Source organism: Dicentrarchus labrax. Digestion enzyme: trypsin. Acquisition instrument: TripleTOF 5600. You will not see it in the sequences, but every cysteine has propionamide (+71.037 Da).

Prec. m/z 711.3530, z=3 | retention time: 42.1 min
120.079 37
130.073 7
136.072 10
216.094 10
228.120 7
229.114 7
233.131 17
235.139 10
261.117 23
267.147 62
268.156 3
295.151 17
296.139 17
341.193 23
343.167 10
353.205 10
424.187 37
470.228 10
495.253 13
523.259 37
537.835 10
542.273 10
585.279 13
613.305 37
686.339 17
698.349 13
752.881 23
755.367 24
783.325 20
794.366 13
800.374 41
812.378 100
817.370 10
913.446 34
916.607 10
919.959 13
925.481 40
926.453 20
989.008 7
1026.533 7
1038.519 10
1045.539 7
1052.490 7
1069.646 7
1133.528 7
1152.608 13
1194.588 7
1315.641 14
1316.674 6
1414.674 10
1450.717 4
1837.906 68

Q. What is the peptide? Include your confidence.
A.
1. FFPYYVYNIIGGLDEHGK (high)

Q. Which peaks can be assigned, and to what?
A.
imm(F): 120.079
a2: 267.147
y3: 341.193
internal-PYY: 424.187
y4: 470.228
internal-PYYV: 523.259
y16^3: 613.305
y6: 698.349
y7: 755.367
y8-H2O: 794.366
y8: 812.378
y9: 925.481
y11: 1152.608
y12: 1315.641
y16: 1837.906